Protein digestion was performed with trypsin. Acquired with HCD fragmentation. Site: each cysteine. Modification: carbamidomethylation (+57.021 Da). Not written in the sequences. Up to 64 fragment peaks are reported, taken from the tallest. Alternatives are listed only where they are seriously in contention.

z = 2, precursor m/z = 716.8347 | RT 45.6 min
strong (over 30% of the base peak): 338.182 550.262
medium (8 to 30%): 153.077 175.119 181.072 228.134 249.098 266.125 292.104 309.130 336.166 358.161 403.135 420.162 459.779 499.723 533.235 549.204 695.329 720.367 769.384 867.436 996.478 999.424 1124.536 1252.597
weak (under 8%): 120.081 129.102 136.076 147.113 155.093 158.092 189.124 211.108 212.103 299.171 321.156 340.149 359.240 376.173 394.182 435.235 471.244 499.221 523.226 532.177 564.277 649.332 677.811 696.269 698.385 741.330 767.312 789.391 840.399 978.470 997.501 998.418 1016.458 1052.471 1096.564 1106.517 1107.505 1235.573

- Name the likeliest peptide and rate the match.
  [Carbamyl]-HQQEFAVPDYR
How sure: very strong, 99%
Other possibilities: none found

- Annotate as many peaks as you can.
    175.119 y1 +R
  338.182 y2 +Y
  550.262 y4 +PD
  649.332 y5 +V
  720.367 y6 +A
  867.436 y7 +F
  996.478 y8 +E
  1124.536 y9 +Q
  1252.597 y10 +Q
  181.072 b1 +[Carbamyl]-H
  309.130 b2 +Q
  158.092 y1-17
  321.156 y2-17
  533.235 y4-17
  978.470 y8-18
  1106.517 y9-18
  1107.505 y9-17
  1235.573 y10-17
  292.104 b2-17
  420.162 b3-17
  549.204 b4-17
  696.269 b5-17
  767.312 b6-17
  153.077 a1
  120.081 F immonium
  136.076 Y immonium

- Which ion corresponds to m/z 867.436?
  m/z 867.436 is due to y7, that is, the last 7 residues (FAVPDYR), charge 1+.